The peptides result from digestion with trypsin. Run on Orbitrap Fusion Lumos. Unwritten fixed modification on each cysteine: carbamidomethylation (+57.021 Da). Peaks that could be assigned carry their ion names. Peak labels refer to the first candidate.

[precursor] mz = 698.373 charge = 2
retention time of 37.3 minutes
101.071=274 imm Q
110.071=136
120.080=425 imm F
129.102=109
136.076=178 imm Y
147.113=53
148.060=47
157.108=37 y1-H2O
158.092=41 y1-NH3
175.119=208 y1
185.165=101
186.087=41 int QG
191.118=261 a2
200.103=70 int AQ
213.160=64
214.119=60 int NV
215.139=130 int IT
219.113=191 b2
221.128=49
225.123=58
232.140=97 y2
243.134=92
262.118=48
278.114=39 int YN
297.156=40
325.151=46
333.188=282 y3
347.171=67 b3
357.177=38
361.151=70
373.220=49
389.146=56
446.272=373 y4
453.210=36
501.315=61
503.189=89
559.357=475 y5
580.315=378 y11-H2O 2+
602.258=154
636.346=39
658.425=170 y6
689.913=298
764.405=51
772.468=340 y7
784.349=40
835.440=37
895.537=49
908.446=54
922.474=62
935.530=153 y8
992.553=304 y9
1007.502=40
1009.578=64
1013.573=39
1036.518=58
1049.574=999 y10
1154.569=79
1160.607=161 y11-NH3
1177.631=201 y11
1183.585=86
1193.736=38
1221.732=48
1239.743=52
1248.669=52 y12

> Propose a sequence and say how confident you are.
1. FAQGGYNVIITGR 99%
Further peaks fit a co-eluting peptide: VIFNSAQALNYR [z=2] - 213.160 -> b2, 636.346 -> y5, 764.405 -> y6, 835.440 -> y7, 922.474 -> y8, 1036.518 -> y9, 1183.585 -> y10